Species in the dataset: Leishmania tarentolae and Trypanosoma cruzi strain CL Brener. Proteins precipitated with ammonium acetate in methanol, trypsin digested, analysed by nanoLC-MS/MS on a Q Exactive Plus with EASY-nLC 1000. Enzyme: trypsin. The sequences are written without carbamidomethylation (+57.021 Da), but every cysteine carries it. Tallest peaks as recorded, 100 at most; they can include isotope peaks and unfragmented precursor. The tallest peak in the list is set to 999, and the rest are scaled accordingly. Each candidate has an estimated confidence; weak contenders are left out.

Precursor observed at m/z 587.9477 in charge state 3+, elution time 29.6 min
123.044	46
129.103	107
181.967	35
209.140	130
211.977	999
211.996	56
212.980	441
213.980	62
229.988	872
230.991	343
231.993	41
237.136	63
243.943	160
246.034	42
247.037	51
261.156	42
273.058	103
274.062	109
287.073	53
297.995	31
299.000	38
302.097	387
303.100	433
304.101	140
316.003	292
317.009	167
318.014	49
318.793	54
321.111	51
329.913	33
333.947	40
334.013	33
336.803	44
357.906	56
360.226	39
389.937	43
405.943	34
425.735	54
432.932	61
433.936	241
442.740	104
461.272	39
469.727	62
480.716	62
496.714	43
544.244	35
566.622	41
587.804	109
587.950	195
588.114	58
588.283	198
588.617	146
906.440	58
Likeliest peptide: HVM(+15.99)ESGAKGCEVTVGGK (0.90)
Elemental formula: C71H120N22O26S2
Monoisotopic mass: 1760.8186 Da
Intensity explained: 14%
Bond coverage: 5 of 16
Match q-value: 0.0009
What each peak is: 129.103 = y_1-H2O+; 209.140 = a_2+; 237.136 = b_2+; 261.156 = y_3+; 360.226 = y_4+; 461.272 = y_5+; 587.950 = p+++; 588.283 = p+++ iso1; 588.617 = p+++ iso2; 906.440 = y_9+